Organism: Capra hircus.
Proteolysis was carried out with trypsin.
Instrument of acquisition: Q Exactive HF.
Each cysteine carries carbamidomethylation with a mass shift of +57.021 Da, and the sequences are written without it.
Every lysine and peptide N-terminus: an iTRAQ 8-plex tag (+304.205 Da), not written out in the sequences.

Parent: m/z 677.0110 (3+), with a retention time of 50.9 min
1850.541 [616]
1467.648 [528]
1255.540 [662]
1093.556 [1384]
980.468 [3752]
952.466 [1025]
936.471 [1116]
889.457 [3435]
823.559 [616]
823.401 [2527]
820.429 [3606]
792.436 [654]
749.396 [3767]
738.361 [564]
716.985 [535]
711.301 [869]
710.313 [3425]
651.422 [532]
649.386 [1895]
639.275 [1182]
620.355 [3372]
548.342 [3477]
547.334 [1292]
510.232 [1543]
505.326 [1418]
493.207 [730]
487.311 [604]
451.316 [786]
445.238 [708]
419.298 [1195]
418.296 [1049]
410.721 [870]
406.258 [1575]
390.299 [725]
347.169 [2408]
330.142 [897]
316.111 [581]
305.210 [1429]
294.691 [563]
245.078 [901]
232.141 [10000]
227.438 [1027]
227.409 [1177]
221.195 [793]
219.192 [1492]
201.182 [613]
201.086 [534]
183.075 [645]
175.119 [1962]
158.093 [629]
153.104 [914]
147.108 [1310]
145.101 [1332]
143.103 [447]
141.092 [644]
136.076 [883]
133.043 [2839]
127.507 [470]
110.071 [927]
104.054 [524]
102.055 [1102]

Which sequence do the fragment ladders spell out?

The precursor has m/z 677.0110 and charge 3+, which gives a neutral mass of 2028.011 Da.

y series (read from the C-terminus; start 19.018, water plus a proton):
y1 175.119: +156.101 = R
y2 232.141: +57.022 = G
y3 347.169: +115.028 = a gap consistent with D
y4 510.232: +163.063 = Y
y5 639.275: +129.043 = E
y6 710.313: +71.038 = A
y7 823.401: +113.088 = L/I
y8 936.471: +113.070 = L/I
Gap between the last y ion and the whole peptide (MH+): 1092.55 = residues not identified by this step

For the b series, read from the N-terminus and start from a proton (1.007):
b1 406.258: +405.251 = T with the terminal +304.21
b2 505.326: +99.068 = V
b3 620.355: +115.029 = D
b4 749.396: +129.041 = E
b5 820.429: +71.033 = A
b6 980.468: +160.039 = C(+57.02)
b7 1093.556: +113.088 = L/I

Together the steps give TVDEACLLLAEY[115.028 Da]GR, with each open stretch written as its mass. I and L are not distinguished.

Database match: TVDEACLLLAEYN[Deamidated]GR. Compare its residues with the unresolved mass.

115.028 = N[Deamidated] (calculated 115.027)
Its calculated mass is 2028.014 Da, and the precursor gives 2028.011.

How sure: near certain, 99%
Marked peaks:
232.141: y2+
749.396: b4+
980.468: b6+
820.429: b5+
710.313: y6+
620.355: b3+
133.043: imm(C(cam))
823.401: y7+
347.169: y3+
175.119: y1+
406.258: b1+
510.232: y4+
305.210: tag ion
505.326: b2+
1093.556: b7+
639.275: y5+
936.471: y8+
102.055: imm(E)
952.466: a6+
245.078: internal DE
330.142: y3-NH3+
136.076: imm(Y)
493.207: y4-NH3+
183.075: internal EA-H2O
158.093: y1-NH3+
487.311: b2-H2O+
201.086: internal EA